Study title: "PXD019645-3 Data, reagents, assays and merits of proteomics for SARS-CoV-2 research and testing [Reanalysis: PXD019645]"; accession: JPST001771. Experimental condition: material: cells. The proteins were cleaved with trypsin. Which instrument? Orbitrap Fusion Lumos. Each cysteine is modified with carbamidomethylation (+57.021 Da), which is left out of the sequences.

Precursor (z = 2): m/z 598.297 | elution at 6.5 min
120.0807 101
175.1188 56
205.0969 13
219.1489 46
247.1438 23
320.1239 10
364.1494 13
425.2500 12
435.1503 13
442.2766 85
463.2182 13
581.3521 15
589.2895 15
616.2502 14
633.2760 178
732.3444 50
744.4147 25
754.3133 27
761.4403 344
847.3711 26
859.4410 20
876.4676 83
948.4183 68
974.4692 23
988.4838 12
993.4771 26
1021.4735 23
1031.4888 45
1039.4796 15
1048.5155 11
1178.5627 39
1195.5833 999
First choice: FGDDYRPGLR (0.99)
PTMs: none
Bond coverage: 6 of 9
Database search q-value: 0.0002
Marked peaks: 120.0807 is imm. F; 175.1188 is y1; 205.0969 is b2; 320.1239 is b3; 425.2500 is y4-NH3; 435.1503 is b4; 442.2766 is y4; 581.3521 is y5-NH3; 589.2895 is precursor-H2O 2+; 744.4147 is y6-NH3; 754.3133 is b6; 761.4403 is y6; 859.4410 is y7-NH3; 876.4676 is y7; 974.4692 is y8-NH3; 993.4771 is a9; 1021.4735 is b9; 1031.4888 is y9-NH3; 1048.5155 is y9; 1195.5833 is precursor